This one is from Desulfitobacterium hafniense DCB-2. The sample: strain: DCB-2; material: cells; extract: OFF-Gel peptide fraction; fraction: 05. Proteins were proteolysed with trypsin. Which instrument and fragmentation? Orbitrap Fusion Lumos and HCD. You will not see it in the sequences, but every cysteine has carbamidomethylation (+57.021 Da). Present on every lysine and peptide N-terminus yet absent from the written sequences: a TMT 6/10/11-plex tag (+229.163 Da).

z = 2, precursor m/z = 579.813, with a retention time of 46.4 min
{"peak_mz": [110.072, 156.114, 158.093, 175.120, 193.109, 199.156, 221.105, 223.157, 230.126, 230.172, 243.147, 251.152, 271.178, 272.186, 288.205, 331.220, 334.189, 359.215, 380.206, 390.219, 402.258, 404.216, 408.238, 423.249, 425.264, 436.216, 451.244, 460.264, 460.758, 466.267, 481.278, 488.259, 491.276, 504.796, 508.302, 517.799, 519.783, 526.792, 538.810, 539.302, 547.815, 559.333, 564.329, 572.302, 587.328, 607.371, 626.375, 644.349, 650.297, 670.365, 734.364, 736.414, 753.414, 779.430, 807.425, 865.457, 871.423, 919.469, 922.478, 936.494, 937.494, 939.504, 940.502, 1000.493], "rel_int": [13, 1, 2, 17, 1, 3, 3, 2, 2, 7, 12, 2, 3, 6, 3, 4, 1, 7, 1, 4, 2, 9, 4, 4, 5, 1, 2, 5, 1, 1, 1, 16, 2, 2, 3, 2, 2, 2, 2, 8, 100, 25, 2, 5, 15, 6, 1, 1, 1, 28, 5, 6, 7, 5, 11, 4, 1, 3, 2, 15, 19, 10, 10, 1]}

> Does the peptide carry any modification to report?
Yes (oxidation on M4).

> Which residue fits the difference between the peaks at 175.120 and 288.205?
It works out to 113.085, which fits leucine or isoleucine (L/I) (residue mass 113.084).

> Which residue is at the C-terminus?
R, arginine.

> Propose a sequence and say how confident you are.
EEVM(+15.99)HIR, 99%

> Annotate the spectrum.
110.07: imm H
158.09: y1-NH3
175.12: y1
230.17: intact tag
271.18: y2-NH3
288.21: y2
331.22: a1
359.22: b1
408.24: y3-NH3
425.26: y3
436.22: b5^2
460.26: a2
488.26: b2
508.30: y4-CH4SO
547.82: precursor-CH4SO^2
559.33: a3
572.30: y4
587.33: b3
607.37: y5-CH4SO
670.37: b4-CH4SO
734.36: b4
736.41: y6-CH4SO
807.43: b5-CH4SO
871.42: b5

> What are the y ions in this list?
y1, y2, y3 and y4.

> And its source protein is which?
Ribonuclease Y (rny, Q24W62), residues 75 to 81.